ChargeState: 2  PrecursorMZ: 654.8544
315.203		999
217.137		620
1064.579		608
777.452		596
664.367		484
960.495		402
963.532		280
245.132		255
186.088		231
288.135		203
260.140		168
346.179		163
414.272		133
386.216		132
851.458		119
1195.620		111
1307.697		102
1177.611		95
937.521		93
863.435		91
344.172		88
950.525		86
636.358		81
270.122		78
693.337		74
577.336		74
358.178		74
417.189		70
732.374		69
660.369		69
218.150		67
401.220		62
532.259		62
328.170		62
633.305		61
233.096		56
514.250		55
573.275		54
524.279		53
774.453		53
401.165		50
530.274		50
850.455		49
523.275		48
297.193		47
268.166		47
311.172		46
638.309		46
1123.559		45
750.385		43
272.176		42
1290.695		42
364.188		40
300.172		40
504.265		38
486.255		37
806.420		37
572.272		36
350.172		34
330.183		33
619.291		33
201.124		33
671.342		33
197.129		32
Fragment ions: 218.150 -> y2, 315.203 -> y3, 414.272 -> y4, 577.336 -> y5, 664.367 -> y6, 777.452 -> y7, 963.532 -> y8, 1064.579 -> y9, 1195.620 -> y10, 245.132 -> b2, 346.179 -> b3, 532.259 -> b4, 732.374 -> b6, 201.124 -> y2-NH3, 297.193 -> y3-H2O, 524.279 -> y9-NH3(2+), 1177.611 -> y10-H2O, 328.170 -> b3-H2O, 514.250 -> b4-H2O, 217.137 -> a2, 504.265 -> a4, 197.129 -> internal VP, 233.096 -> internal MT, 260.140 -> internal TW-CO, 268.166 -> internal VPA, 270.122 -> internal TW-H2O, 272.176 -> internal WL-CO, 288.135 -> internal TW, 300.172 -> internal WL, 350.172 -> internal SYV, 364.188 -> internal LSY, 401.220 -> internal TWL
Peptide call: IMTWLSYVPAK
Certainty: high, 99%
Theoretical neutral mass: 1307.6948 Da
Mass error: -0.4 ppm
Bonds covered: 9 of 10
Species: Saccharomyces cerevisiae
Neutral mass: 1307.694 Da

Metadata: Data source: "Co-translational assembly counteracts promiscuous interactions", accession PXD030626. The sample was sourced from Saccharomyces cerevisiae. Recorded for this sample: material: affinity pull-down eluate. Protease for the digest: trypsin. Note that the instrument was Orbitrap Fusion Lumos. Note that fragments of known charge are reported as if singly charged.